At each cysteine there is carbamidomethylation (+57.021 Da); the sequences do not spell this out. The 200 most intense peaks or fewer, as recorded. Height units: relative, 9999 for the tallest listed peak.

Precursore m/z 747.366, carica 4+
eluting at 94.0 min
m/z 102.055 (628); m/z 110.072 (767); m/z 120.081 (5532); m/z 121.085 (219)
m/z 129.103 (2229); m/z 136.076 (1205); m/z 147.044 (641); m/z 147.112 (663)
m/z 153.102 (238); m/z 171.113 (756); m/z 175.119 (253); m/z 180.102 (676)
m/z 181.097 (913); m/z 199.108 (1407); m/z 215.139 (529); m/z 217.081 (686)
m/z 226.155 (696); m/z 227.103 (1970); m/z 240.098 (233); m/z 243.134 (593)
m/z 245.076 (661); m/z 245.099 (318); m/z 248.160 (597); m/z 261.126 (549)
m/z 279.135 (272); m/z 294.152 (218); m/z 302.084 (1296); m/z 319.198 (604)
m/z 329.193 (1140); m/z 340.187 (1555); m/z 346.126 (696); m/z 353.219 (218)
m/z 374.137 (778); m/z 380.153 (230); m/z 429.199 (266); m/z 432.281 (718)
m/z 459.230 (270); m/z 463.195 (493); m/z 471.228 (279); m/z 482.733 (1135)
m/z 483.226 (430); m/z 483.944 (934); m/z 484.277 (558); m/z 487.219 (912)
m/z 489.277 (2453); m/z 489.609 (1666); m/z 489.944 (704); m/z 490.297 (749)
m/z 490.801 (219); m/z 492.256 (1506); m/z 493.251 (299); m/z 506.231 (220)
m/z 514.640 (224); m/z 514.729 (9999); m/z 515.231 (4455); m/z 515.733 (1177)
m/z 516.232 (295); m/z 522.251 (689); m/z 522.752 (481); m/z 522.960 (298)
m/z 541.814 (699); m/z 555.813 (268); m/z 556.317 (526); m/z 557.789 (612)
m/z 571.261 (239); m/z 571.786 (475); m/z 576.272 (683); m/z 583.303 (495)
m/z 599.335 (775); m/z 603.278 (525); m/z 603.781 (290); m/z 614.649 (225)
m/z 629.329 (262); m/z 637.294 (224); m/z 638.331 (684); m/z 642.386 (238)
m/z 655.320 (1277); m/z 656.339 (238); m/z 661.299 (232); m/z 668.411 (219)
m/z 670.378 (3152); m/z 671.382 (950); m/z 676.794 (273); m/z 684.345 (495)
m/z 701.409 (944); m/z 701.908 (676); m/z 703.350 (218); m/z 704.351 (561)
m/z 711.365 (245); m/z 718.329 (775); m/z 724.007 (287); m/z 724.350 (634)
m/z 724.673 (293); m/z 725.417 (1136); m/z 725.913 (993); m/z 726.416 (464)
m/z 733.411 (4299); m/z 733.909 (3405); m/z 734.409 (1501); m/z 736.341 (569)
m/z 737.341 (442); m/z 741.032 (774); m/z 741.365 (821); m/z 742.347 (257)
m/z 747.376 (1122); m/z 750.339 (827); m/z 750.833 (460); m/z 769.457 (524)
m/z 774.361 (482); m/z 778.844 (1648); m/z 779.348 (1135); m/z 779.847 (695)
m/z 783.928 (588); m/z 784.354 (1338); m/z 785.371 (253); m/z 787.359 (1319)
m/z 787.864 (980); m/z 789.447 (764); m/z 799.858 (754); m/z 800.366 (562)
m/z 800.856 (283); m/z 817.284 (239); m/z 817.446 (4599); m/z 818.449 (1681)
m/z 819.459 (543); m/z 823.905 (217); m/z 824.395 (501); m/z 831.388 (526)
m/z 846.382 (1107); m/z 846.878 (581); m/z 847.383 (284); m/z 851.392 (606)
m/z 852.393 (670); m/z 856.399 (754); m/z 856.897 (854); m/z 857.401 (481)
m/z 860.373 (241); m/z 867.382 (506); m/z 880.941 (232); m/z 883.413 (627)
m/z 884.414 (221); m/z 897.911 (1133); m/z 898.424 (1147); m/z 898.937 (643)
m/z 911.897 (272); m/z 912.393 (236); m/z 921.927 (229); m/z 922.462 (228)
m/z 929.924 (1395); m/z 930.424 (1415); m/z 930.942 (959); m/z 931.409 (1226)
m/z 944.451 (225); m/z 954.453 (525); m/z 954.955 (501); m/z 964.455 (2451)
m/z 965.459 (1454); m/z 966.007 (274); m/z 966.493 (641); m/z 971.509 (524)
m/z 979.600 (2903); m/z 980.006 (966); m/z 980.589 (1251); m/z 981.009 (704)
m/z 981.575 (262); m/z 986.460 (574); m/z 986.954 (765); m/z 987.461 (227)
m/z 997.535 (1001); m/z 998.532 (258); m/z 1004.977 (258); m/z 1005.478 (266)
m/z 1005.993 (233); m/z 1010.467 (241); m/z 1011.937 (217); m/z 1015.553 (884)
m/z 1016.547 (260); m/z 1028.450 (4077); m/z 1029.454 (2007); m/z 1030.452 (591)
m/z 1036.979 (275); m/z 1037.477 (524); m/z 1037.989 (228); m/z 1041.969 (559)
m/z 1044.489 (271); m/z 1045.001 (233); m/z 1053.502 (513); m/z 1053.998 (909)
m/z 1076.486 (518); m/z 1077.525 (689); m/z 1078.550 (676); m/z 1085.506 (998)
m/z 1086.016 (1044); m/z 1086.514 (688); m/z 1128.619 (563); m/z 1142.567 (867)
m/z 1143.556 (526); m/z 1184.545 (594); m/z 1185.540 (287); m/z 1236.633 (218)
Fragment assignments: 102.055: immonium E | 110.072: immonium H | 120.081: immonium F | 121.085: immonium F+i | 136.076: immonium Y | 171.113: internal-PT-CO | 175.119: y1 | 181.097: internal-PT-H2O | 199.108: internal-PT | 215.139: internal-TL | 243.134: internal-IE | 261.126: internal-LM(ox) | 329.193: y3 | 353.219: b3-H2O | 374.137: internal-PM(ox)E | 429.199: internal-EIDA | 459.230: internal-PTLM(ox) | 482.733: y8-CH4SO^2 | 492.256: y4 | 514.729: y8^2 | 515.231: y8^2+i | 515.733: y8^2+2i | 516.232: y8^2+3i | 555.813: b10-H2O^2 | 599.335: b5 | 629.329: b11-H2O^2 | 638.331: b11^2 | 642.386: a6 | 655.320: y5 | 661.299: y11^2 | 670.378: b6 | 671.382: b6+i | 718.329: y12^2 | 724.007: y18^3 | 789.447: a7 | 799.858: y13^2 | 800.366: y13^2+i | 817.446: b7 | 818.449: b7+i | 819.459: b7+2i | 824.395: y14-CH4SO^2 | 856.399: y14^2 | 856.897: y14^2+i | 857.401: y14^2+2i | 929.924: y15^2 | 930.424: y15^2+i | 954.453: y16-CH4SO^2 | 954.955: y16-CH4SO^2+i | 964.455: y8-CH4SO | 965.459: y8-CH4SO+i | 980.006: b17^2 | 986.460: y16^2 | 986.954: y16^2+i | 987.461: y16^2+2i | 997.535: b9-H2O | 998.532: b9-H2O+i | 1004.977: y17-CH4SO^2 | 1005.478: y17-CH4SO^2+i | 1015.553: b9 | 1028.450: y8 | 1029.454: y8+i | 1030.452: y8+2i | 1036.979: y17^2 | 1037.477: y17^2+i | 1085.506: y18^2 | 1086.016: y18^2+i | 1086.514: y18^2+2i | 1184.545: y10 | 1185.540: y10+i
Shortlist:
- KIEIDAFPTLM(ox)LYNHGVPM(ox)EYYGPR [99%]
Explained intensity: 47%
Bonds covered: 16 of 24
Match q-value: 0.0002
Neutral mass: 2985.435 Da
Residues whose order the peaks leave open: K1-D5, G16-V17, P18-E20, G23-P24

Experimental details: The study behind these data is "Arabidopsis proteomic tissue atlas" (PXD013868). This one is from Arabidopsis thaliana. Recorded for this sample: strain: Columbia-0; genotype: wild type. The protease used was trypsin. Measured on Q Exactive HF (HCD).